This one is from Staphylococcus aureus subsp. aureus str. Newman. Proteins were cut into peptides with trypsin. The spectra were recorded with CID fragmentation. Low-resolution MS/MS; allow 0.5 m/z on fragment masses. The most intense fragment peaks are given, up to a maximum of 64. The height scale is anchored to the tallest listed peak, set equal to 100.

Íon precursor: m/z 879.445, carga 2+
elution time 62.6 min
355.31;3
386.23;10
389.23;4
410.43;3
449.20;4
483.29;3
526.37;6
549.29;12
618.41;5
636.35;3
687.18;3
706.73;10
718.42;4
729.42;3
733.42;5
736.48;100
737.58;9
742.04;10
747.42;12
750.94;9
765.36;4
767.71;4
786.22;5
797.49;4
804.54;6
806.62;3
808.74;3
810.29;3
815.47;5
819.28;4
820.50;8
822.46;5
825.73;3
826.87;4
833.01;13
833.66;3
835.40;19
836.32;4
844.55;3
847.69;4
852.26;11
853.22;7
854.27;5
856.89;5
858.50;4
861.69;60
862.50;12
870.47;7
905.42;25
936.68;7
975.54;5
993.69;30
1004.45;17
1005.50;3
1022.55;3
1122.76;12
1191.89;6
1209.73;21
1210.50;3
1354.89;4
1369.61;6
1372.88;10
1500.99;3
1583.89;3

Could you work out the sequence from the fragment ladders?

Neutral mass 1756.875 Da (precursor m/z 879.445, 2+).

y series, C-terminal residue first, counted from water plus a proton (19.018):
y? 389.23: +370.21 = a gap that this step does not resolve
y? 526.37: +137.14 = H
y? 736.48: +210.11 = perhaps L/I + P (order unknown)
y? 835.40: +98.92 = V
y? 936.68: +101.28 = T
y? 993.69: +57.01 = G
y? 1122.76: +129.07 = E
y? 1209.73: +86.97 = S
y? 1372.88: +163.15 = Y
y? 1500.99: +128.11 = K/Q
The gap from the last y ion to the whole peptide (MH+) is 256.89, which corresponds to perhaps A + W, or C(+57.02) + P, or E + K/Q, or R + T (order unknown)

b ladder (N-terminus first), start = proton (1.007):
b? 386.23: +385.22 = a gap that this step does not resolve
b? 549.29: +163.06 = Y
b? 636.35: +87.06 = S
b? 765.36: +129.01 = E
b? 822.46: +57.10 = G
b? 1022.55: +200.09 = perhaps A + E, or L/I + S, or T + V (order unknown)
b? 1369.61: +347.06 = a gap that this step does not resolve
b? 1583.89: +214.28 = perhaps D + V, or L/I + T (order unknown)
Subtracting water and the last b ion from MH+: 155.98 = R

The steps fix [256.89](K/Q)YSEGTV[210.11]H[214.28]R, where a mass stands for residues that they leave open.

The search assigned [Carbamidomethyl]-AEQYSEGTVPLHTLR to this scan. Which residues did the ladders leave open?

[Carbamidomethyl]-AE accounts for the 256.89 gap (calc. 257.101).
PL accounts for the 210.11 gap (calc. 210.137).
TL accounts for the 214.28 gap (calc. 214.132).
The whole peptide comes to 1756.874 Da, against 1756.875 measured.

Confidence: 0.90
Assignments: 386.23 [b3+] | 389.23 [y3+] | 526.37 [y4+] | 549.29 [b4+] | 618.41 [b5-H2O+] | 636.35 [b5+] | 718.42 [y6-H2O+] | 736.48 [y6+] | 737.58 [y6+ M+1] | 742.04 [y13-H2O++] | 747.42 [b6-H2O+] | 750.94 [y13++] | 765.36 [b6+] | 815.47 [y14++] | 822.46 [b7+] | 835.40 [y7+] | 836.32 [y7+ M+1] | 870.47 [precursor-H2O++] | 905.42 [b8-H2O+] | 936.68 [y8+] | 975.54 [y9-H2O+] | 993.69 [y9+] | 1004.45 [b9-H2O+] | 1022.55 [b9+] | 1122.76 [y10+] | 1209.73 [y11+] | 1354.89 [y12-H2O+] | 1369.61 [b12+] | 1372.88 [y12+] | 1500.99 [y13+] | 1583.89 [b14+]